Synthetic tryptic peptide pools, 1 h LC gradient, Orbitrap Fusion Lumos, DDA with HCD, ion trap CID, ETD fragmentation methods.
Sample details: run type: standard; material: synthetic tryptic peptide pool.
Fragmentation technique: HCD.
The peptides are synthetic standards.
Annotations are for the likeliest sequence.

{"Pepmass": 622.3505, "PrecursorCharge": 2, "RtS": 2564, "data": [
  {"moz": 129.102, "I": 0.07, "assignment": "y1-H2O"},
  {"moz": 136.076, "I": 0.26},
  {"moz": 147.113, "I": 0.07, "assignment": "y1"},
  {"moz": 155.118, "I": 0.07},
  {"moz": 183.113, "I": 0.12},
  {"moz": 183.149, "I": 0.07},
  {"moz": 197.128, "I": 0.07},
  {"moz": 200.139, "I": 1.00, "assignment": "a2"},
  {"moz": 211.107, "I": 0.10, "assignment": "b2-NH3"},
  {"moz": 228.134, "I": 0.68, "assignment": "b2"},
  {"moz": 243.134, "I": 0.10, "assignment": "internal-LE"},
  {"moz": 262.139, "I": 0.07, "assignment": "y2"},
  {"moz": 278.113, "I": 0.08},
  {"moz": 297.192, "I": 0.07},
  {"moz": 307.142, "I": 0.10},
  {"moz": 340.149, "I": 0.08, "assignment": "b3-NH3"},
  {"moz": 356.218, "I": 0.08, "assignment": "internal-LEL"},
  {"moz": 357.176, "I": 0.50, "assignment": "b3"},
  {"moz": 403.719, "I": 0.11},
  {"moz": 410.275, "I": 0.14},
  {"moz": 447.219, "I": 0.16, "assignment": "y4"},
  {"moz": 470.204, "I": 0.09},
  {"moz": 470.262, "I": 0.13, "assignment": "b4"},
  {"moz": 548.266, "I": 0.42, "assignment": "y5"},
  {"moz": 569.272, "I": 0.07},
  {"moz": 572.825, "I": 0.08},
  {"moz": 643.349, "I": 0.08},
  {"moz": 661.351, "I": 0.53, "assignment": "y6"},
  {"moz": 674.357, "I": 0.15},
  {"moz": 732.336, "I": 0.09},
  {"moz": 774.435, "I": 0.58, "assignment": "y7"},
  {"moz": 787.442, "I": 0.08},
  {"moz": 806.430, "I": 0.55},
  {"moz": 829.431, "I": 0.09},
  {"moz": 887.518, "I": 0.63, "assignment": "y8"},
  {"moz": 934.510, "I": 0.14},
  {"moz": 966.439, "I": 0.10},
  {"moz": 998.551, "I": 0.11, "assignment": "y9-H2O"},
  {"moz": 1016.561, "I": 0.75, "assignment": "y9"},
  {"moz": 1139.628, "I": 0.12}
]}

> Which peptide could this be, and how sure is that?
NLELLLTNADK (prob. 0.99)

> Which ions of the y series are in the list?
y1, y2, y4, y5, y6, y7, y8 and y9.

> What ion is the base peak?
Ion: a2. m/z: 200.139. Corresponds to the first 2 residues (NL), charge 1+, minus CO.

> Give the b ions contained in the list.
b2, b3 and b4.

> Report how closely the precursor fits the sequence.
Taking 622.3483 as the calculated m/z, the error equals +3.6 ppm.